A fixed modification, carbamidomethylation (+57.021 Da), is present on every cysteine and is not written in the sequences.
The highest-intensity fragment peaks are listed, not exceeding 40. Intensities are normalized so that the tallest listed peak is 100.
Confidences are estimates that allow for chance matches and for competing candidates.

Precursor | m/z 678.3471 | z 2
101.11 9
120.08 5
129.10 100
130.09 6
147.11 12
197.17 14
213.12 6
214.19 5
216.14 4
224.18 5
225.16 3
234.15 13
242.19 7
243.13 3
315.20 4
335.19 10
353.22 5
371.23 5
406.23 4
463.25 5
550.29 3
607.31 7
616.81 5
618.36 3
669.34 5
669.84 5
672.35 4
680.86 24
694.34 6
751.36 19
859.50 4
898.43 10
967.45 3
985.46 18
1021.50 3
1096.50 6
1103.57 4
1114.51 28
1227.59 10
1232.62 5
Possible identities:
#1 KIESFGSGSGATSK, confident, 99%
Calculated monoisotopic mass: 1354.6729 Da; Bond coverage: 13 of 13; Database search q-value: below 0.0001; Protein: Peptidyl-prolyl cis-trans isomerase (CYP1, P22011); Protein's organism: Candida albicans; Order taken from the database: none
Assignments:
ion	m/z
a1	101.11
imm F	120.08
y1-H2O	129.10
y1-NH3	130.09
y1	147.11
a2	214.19
y2-H2O	216.14
b2-H2O	224.18
b2-NH3	225.16
y2	234.15
b2	242.19
IE internal	243.13
y3	335.19
b3-H2O	353.22
b3	371.23
y4	406.23
y5	463.25
y6	550.29
y7	607.31
p-H2O^2+	669.34
p-H2O^2+ isotope	669.84
y8	694.34
y9	751.36
y10	898.43
y11-H2O	967.45
y11	985.46
b11	1021.50
y12-H2O	1096.50
y12	1114.51
y13	1227.59

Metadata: The origin of the sample is Candida albicans. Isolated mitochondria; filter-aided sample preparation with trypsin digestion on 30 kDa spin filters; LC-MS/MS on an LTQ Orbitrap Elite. The sample: material: isolated mitochondria; extract: FASP trypsin digest. Peptides were produced with trypsin as the protease. Setup: LTQ Orbitrap Elite, HCD.